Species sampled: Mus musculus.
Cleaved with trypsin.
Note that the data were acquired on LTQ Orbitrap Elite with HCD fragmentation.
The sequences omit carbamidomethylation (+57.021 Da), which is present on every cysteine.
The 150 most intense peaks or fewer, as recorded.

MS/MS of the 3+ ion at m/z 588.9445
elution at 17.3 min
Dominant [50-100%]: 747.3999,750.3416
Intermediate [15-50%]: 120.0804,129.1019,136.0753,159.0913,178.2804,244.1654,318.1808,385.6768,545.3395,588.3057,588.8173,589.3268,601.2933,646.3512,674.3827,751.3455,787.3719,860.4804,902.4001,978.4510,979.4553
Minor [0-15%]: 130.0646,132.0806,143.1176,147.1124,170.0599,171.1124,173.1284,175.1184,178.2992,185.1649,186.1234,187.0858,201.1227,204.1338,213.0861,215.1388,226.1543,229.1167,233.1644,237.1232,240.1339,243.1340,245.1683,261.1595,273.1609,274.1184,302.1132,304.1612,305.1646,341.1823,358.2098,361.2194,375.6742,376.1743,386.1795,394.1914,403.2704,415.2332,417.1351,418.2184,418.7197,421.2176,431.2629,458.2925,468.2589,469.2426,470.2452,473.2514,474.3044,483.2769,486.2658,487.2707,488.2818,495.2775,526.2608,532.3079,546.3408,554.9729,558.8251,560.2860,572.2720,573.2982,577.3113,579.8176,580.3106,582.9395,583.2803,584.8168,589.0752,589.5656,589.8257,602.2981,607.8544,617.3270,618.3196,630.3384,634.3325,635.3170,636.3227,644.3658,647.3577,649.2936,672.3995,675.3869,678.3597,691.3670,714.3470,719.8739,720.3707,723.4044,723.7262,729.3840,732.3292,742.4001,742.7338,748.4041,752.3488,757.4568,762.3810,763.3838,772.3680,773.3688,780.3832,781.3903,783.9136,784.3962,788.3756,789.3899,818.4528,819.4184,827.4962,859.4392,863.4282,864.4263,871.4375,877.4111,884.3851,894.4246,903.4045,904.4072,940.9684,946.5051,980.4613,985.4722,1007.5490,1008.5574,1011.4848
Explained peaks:
147.1124	y1 +K
244.1654	y2 +P
358.2098	y3 +N
486.2658	y4 +Q
601.2933	y5 +D
787.3719	y6 +W
394.1914	y6(2+)
902.4001	y7 +D
421.2176	b3 +TYR
635.3170	b5 +VD
750.3416	b6 +D
375.6742	b6(2+)
863.4282	b7 +I
978.4510	b8 +D
129.1019	y1-H2O
226.1543	y2-H2O
341.1823	y3-NH3
468.2589	y4-H2O
469.2426	y4-NH3
583.2803	y5-H2O
385.6768	y6-NH3(2+)
884.3851	y7-H2O
732.3292	b6-H2O
237.1232	a2
582.9395	p-H2O(3+)
201.1227	int(DI-CO)
229.1167	int(DI)
274.1184	int(DW-CO)
302.1132	int(DW)
136.0753	imm Y
159.0913	imm W
245.1683	y2 isotope
376.1743	b6(2+) isotope
386.1795	y6-NH3(2+) isotope
470.2452	y4-NH3 isotope
487.2707	y4 isotope
602.2981	y5 isotope
636.3227	b5 isotope
751.3455	b6 isotope
752.3488	b6 2nd isotope
788.3756	y6 isotope
864.4263	b7 isotope
903.4045	y7 isotope
904.4072	y7 2nd isotope
979.4553	b8 isotope
980.4613	b8 2nd isotope
Rank 1: TYRVDDIDWDQNPK [confident]
Modifications: none; Backbone bonds with an ion: 10 of 13; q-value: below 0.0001; Protein: Piwi-like protein 1 (Piwil1, Q9JMB7); Position in protein: 317-330; Organism: Mus musculus; Observed mass: 1763.812 Da